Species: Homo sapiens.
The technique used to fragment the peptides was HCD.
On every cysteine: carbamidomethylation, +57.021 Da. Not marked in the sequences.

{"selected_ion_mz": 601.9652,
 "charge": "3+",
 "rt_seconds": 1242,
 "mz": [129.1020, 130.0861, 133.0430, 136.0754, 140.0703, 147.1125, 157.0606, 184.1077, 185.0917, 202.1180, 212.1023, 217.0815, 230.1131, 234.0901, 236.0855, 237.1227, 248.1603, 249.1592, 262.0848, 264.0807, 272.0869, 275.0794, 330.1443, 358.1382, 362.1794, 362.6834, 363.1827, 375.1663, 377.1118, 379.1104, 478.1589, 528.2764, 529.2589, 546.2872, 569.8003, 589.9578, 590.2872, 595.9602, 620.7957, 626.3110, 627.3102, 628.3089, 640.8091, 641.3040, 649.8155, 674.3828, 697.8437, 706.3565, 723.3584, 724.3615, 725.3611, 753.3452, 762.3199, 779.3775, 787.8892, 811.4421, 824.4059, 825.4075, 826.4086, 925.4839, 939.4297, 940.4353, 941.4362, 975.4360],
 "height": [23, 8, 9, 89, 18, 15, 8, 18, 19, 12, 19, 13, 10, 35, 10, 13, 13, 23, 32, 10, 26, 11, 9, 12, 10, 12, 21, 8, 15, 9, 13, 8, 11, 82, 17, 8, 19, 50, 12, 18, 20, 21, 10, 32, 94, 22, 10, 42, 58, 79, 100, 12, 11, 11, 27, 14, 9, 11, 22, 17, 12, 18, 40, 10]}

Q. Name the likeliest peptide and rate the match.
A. QTYICNVNHKPSNTK
Match confidence: 99%

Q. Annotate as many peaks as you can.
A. 649.8155 (y(11)++), 136.0754 (Imm-Y), 546.2872 (y(5)), 595.9602 (precursor-H2O+++), 706.3565 (y(12)++), 641.3040 (y(11)-NH3++), 787.8892 (y(13)++), 129.1020 (y(1)-H2O), 674.3828 (y(6)), 212.1023 (b(2)-H2O), 185.0917 (int. PS), 569.8003 (y(10)++), 925.4839 (y(8)), 147.1125 (y(1)), 811.4421 (y(7)), 248.1603 (y(2)), 620.7957 (b(10)-H2O++), 202.1180 (a(2)), 529.2589 (y(5)-NH3), 762.3199 (b(6)-H2O), 275.0794 (int. CN), 779.3775 (y(13)-NH3++), 640.8091 (y(11)-H2O++), 230.1131 (b(2)), 975.4360 (b(8)-H2O), 697.8437 (y(12)-NH3++), 133.0430 (Imm-C(cam)), 528.2764 (y(5)-H2O), 130.0861 (y(1)-NH3), 375.1663 (b(3)-H2O)